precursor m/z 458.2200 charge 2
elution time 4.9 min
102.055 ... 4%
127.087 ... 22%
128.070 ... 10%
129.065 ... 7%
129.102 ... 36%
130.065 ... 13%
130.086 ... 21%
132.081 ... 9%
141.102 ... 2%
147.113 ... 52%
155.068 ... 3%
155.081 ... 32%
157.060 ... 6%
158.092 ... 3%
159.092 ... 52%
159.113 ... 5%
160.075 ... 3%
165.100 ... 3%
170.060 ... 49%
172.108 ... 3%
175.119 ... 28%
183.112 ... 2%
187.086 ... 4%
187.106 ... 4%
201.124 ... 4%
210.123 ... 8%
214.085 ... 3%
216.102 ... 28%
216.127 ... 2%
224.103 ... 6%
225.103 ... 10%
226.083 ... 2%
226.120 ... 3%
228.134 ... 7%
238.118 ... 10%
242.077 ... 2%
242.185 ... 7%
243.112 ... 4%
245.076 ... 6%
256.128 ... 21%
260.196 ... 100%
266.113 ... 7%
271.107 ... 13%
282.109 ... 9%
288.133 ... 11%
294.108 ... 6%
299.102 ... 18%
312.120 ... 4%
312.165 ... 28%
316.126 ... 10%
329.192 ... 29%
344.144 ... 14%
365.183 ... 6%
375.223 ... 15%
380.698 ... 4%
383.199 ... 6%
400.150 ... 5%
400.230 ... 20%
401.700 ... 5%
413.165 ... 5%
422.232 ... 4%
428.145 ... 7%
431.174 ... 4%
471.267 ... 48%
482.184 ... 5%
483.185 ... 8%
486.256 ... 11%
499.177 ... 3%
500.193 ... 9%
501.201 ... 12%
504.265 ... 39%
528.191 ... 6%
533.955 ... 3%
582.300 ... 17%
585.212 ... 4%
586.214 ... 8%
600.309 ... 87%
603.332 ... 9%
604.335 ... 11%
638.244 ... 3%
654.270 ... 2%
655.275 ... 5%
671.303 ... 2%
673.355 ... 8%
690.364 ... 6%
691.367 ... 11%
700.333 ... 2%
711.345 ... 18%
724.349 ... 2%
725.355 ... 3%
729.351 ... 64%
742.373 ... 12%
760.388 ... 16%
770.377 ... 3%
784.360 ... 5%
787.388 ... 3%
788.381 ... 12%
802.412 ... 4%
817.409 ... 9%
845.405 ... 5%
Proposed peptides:
#1 WEEAAPGR - secure, 99%
Molecular formula: C40H58N12O13
Calculated monoisotopic mass: 914.4246 Da
Explained intensity: 33%
Bond coverage: 6 of 7
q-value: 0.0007
Observed mass: 914.425 Da
Peak assignments:
600.31: y6
729.35: y7
159.09: immonium W
471.27: y5
329.19: y3
312.17: y3-NH3
175.12: y1
400.23: y4
711.35: y7-H2O
582.30: y6-H2O
288.13: a2
316.13: b2
365.18: y7++
383.20: y4-NH3
102.06: immonium E
226.12: int(APG)
158.09: y1-NH3

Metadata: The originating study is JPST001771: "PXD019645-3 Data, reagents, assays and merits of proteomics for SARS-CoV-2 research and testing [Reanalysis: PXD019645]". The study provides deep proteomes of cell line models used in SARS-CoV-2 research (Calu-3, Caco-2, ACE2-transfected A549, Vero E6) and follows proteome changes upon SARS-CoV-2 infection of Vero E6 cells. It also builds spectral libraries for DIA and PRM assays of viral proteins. The sample: material: cells. Digestion of the proteins employed trypsin. The instrument was Orbitrap Fusion Lumos.